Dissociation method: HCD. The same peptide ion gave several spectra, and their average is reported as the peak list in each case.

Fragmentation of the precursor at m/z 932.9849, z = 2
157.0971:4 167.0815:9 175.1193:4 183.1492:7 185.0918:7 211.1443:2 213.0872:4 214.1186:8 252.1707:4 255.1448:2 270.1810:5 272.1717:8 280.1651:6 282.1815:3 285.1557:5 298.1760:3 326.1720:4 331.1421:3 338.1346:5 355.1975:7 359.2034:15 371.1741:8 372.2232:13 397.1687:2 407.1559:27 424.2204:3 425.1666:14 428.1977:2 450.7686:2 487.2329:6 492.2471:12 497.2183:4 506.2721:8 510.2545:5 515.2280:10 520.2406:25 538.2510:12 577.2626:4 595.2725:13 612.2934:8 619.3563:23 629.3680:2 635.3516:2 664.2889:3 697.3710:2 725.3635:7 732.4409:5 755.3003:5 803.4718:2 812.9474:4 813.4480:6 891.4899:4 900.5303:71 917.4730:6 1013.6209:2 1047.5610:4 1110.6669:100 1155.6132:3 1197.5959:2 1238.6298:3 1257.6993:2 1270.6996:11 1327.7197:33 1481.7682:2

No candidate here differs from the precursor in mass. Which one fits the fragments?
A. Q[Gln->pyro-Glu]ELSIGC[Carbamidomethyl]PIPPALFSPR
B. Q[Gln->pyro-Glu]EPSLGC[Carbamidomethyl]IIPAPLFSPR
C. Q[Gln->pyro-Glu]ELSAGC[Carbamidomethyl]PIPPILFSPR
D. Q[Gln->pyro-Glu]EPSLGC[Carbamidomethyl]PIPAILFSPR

Answer: D
The counts of b and y ions that match are 6 for A, 14 for B, 7 for C and 19 for D.

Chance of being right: 99%
Fragment assignments:
| m/z | ion |
|---|---|
| 157.0971 | int(PS-CO) |
| 167.0815 | int(PS-H2O) |
| 175.1193 | y1+ |
| 183.1492 | int(PI-CO) |
| 185.0918 | int(PS) |
| 211.1443 | int(PI) |
| 213.0872 | a2+ |
| 255.1448 | y2-NH3+ |
| 272.1717 | y2+ |
| 280.1651 | int(PSL-H2O) |
| 282.1815 | int(IPA) |
| 298.1760 | int(PSL) |
| 331.1421 | int(LGC[Carbamidomethyl]) |
| 338.1346 | b3+ |
| 355.1975 | int(PSLG) |
| 359.2034 | y3+ |
| 371.1741 | int(C[Carbamidomethyl]PI) |
| 397.1687 | a4+ |
| 407.1559 | b4-H2O+ |
| 425.1666 | b4+ |
| 428.1977 | int(LGC[Carbamidomethyl]P) |
| 450.7686 | y8++ |
| 506.2721 | y4+ |
| 510.2545 | a5+ |
| 515.2280 | int(PSLGC[Carbamidomethyl]) |
| 520.2406 | b5-H2O+ |
| 538.2510 | b5+ |
| 577.2626 | b6-H2O+ |
| 595.2725 | b6+ |
| 619.3563 | y5+ |
| 629.3680 | int(PAILFS) |
| 732.4409 | y6+ |
| 755.3003 | b7+ |
| 803.4718 | y7+ |
| 812.9474 | y15++ |
| 813.4480 | y15++ isotope |
| 900.5303 | y8+ |
| 1013.6209 | y9+ |
| 1110.6669 | y10+ |
| 1270.6996 | y11+ |
| 1327.7197 | y12+ |